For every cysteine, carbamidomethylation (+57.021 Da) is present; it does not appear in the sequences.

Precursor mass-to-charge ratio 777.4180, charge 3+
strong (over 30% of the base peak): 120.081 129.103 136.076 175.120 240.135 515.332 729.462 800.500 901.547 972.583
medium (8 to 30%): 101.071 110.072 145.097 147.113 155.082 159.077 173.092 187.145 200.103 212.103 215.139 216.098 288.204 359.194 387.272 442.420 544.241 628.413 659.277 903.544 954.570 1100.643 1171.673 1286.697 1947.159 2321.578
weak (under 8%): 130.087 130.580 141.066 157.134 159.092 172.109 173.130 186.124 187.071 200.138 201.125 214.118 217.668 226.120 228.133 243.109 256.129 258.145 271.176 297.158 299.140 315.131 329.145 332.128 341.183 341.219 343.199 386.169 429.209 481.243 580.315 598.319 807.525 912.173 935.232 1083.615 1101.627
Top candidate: GSLTGTVSQNVDAQATATLQVLR
ID confidence: 0.99
PTMs: none
Calculated monoisotopic mass: 2329.2238 Da
Mass error: +3.6 ppm
Matched intensity: 74%
Order not fixed by the main ion series: G1-L3, G5-V11
Identified fragments: 175.120 y1; 288.204 y2; 387.272 y3; 515.332 y4; 628.413 y5; 729.462 y6; 800.500 y7; 901.547 y8; 972.583 y9; 1100.643 y10; 1171.673 y11; 1286.697 y12; 258.145 b3; 359.194 b4; 271.176 y2-17; 954.570 y9-18; 1083.615 y10-17; 240.135 b3-18; 341.183 b4-18; 598.319 b7-18; 141.066 TG-18 internal; 145.097 AT-28 internal; 155.082 AT-18 internal; 159.077 TG internal; 172.109 AQ-28 internal; 173.092 AT internal; 173.130 SL-28 internal; 186.124 NV-28 internal; 187.071 DA internal; 187.145 LT-28 internal; 200.103 AQ internal; 200.138 QV-28 internal; 201.125 SL internal; 214.118 NV internal; 215.139 LT internal; 216.098 SQ internal; 228.133 QV internal; 243.109 QN internal; 315.131 DAQ internal; 329.145 NVD internal; 341.219 LQV internal; 343.199 TLQ internal; 386.169 DAQA internal; 429.209 VSQN internal; 101.071 imm Q

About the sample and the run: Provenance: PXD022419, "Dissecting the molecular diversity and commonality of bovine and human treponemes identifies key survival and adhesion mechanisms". Conditions of this sample: material: cell pellet. Digested with trypsin. Instrument used: Q Exactive.